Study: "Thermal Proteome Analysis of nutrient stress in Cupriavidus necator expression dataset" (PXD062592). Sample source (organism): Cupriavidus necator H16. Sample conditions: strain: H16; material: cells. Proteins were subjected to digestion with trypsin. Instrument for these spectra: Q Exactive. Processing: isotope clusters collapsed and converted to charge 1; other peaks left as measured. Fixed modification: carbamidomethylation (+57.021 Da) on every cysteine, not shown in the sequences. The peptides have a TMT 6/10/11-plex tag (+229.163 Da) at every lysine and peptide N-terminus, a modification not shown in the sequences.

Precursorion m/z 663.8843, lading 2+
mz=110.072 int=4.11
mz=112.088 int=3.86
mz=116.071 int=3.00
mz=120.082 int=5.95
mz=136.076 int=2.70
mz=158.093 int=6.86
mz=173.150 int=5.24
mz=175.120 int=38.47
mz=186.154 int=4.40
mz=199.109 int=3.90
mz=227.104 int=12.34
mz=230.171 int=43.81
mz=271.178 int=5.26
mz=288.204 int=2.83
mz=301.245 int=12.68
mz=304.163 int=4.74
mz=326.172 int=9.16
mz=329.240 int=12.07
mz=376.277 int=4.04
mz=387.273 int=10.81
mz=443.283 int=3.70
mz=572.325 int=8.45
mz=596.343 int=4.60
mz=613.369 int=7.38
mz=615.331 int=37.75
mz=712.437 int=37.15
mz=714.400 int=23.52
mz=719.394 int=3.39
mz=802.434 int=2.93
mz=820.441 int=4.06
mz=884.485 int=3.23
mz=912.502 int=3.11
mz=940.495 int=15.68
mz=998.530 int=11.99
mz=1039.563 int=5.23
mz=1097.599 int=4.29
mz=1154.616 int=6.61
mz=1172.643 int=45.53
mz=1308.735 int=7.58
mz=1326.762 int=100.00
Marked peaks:
175.120 y1+ +R
288.204 y2+ +L
387.273 y3+ +V
613.369 y5+ +PE
712.437 y6+ +V
884.485 y8+ +GD
998.530 y9+ +N
329.240 b1+ +V
443.283 b2+ +N
615.331 b4+ +GD
714.400 b5+ +V
940.495 b7+ +PE
1039.563 b8+ +V
158.093 y1-NH3+
271.178 y2-NH3+
596.343 y5-NH3+
301.245 a1+
912.502 a7+
1326.762 precursor+
199.109 int(PE-CO)
227.104 int(PE)
326.172 int(VPE)
112.088 imm R-NH3
230.171 whole tag
Sequence: VNGDVPEVLR
Confidence in the match: 99%
Mods: only the fixed ones | Calculated monoisotopic mass: 1325.7506 Da | Matched intensity: 78% | Bonds covered: 7 of 9 | Taxon: Cupriavidus necator | Observed mass: 1325.754 Da | Specificity: one end was not made by the enzyme | Stretches of unproven order: G3-D4, P6-E7